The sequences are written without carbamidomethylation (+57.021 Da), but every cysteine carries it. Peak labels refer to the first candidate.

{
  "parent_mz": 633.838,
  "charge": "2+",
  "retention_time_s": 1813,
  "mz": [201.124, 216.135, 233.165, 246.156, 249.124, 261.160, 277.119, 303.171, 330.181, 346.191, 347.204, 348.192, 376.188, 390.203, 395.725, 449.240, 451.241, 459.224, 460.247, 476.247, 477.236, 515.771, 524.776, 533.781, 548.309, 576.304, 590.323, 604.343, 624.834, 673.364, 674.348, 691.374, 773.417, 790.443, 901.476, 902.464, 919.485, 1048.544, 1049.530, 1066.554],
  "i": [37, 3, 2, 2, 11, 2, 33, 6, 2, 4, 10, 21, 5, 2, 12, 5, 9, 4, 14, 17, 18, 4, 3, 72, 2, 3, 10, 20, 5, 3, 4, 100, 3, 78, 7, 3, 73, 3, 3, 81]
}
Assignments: 246.156: y2, 347.204: y3, 476.247: y4, 604.343: y5, 691.374: y6, 346.191: y6++, 790.443: y7, 395.725: y7++, 919.485: y8, 460.247: y8++, 1066.554: y9, 533.781: y9++, 590.323: y10++, 201.124: b2, 348.192: b3, 477.236: b4, 576.304: b5, 673.364: y6-H2O, 674.348: y6-NH3, 901.476: y8-H2O, 451.241: y8-H2O++, 1048.544: y9-H2O, 1049.530: y9-NH3, 524.776: y9-H2O++, 330.181: b3-H2O, 459.224: b4-H2O, 773.417: b7-H2O, 902.464: b8-H2O, 449.240: a4, 548.309: a5, 624.834: prec-H2O++, 216.135: int SK, 233.165: int LF-CO, 249.124: int FE-CO, 261.160: int LF, 277.119: int FE, 376.188: int FEV, 390.203: int LFE
Proposed peptide: SLFEVSKETAR
Certainty: 99%
Elemental formula: C55H91N15O19
Explained intensity: 99%
Bonds covered: 9 of 10
Protein match: ATP synthase subunit 4 (CTHT_0003360, G0RZL3)
Protein's organism: Chaetomium thermophilum
Order not fixed by the main ion series: A10-R11

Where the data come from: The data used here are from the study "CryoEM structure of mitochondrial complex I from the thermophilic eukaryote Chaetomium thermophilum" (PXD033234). In terms of species, the sample is from Thermochaetoides thermophila. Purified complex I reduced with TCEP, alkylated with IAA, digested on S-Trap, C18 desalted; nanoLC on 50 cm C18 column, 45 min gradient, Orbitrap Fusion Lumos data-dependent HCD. The digest was prepared with trypsin. Tandem mass spectra were obtained on Orbitrap Fusion Lumos by means of HCD fragmentation.